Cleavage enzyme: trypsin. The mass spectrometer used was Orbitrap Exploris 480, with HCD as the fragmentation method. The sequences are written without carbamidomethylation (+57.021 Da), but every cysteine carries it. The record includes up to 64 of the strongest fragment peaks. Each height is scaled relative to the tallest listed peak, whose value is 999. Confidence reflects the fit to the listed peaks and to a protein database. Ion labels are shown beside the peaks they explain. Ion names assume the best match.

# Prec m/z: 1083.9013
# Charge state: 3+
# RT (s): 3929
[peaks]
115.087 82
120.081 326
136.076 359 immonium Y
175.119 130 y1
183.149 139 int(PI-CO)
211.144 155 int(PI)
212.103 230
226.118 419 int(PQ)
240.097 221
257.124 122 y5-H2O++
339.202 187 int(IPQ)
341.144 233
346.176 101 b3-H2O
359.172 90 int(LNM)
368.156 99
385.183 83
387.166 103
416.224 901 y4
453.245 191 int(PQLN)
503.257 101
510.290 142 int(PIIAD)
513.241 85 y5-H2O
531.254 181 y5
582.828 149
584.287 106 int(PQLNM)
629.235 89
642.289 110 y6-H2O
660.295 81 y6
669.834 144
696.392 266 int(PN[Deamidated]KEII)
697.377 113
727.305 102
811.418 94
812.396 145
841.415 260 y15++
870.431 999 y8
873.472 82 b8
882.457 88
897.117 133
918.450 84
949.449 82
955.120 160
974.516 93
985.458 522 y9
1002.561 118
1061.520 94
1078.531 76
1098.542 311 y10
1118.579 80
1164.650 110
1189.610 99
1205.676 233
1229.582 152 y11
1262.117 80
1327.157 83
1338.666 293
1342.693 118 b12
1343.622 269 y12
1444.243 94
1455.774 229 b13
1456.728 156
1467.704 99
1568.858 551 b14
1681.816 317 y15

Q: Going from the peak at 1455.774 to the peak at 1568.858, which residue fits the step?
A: Difference 113.084, in line with leucine or isoleucine (L/I) (residue mass 113.084).

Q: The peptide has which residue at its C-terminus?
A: Arginine (R)

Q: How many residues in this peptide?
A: Residues: 29.

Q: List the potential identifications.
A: VTYPIIADPN[Deamidated]KEIIPQLNMIDPIEN[Deamidated]GPSR (confidence 85%); else none of these (confidence 15%)

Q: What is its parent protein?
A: thioredoxin-dependent peroxiredoxin (HID58_018435, A0ABQ8D9V1, Brassica napus), residues 96 to 124 (shared; other genes: 3).

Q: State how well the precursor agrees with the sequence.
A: Referenced to the computed m/z of 1083.8952, the error is +5.6 ppm.

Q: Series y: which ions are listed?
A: y1, y4, y5, y6, y8, y9, y10, y11, y12 and y15.

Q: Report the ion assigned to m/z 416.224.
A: The signal at m/z 416.224 is annotated y4: the last 4 residues (GPSR), charge 1+.